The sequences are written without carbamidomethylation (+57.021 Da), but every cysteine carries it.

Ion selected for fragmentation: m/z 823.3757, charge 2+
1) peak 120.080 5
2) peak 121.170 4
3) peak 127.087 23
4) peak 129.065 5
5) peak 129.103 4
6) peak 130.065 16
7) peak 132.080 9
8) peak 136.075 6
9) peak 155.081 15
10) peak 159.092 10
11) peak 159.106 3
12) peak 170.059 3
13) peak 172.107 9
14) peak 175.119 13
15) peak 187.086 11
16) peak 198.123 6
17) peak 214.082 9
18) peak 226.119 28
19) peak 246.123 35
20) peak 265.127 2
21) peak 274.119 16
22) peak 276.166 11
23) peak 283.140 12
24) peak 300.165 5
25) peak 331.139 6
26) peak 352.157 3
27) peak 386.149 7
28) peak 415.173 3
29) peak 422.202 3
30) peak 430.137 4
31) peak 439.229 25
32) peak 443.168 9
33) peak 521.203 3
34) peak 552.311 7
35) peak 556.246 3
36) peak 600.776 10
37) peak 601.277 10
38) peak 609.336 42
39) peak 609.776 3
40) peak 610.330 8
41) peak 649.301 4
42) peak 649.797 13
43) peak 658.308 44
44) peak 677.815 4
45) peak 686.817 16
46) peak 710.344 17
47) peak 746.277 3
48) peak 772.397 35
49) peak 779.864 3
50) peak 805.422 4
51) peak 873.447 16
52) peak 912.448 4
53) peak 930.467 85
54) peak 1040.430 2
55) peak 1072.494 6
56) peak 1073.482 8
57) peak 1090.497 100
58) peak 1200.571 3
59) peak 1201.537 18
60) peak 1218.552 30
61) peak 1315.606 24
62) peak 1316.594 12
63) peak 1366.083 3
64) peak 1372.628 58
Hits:
#1 SWGPQCGTYGLYTR [secure]
Elemental formula: C73H104N20O22S
Calculated monoisotopic mass: 1644.7355 Da
Precursor mass error: +0.8 ppm
Share of listed intensity explained: 84%
Assignments:
GP-CO internal	127.087
immonium Y	136.075
GP internal	155.081
immonium W	159.092
y1	175.119
PQ-CO internal	198.123
PQ internal	226.119
a2	246.123
b2	274.119
y2	276.166
GPQ internal	283.140
b3	331.139
PQC internal	386.149
y3-NH3	422.202
y3	439.229
GPQC internal	443.168
y4	552.311
b5	556.246
y10-H2O++	600.776
y10-H2O++ iso1	601.277
y5	609.336
y10++	609.776
y11-H2O++	649.301
y11-NH3++	649.797
y11++	658.308
y12-H2O++	677.815
y12++	686.817
y6	772.397
y13++	779.864
y7	873.447
y8-H2O	912.448
y8	930.467
y9-H2O	1072.494
y9-NH3	1073.482
y9	1090.497
y10-NH3	1201.537
y10	1218.552
y11	1315.606
y12	1372.628

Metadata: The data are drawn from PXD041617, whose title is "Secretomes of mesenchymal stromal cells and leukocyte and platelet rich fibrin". Sample origin: Homo sapiens. Sample conditions: material: L-PRF conditioned medium; extract: conditioned medium, 3 kDa ultrafiltration. The proteins underwent trypsin digestion. Acquisition: HCD on LTQ Orbitrap Elite.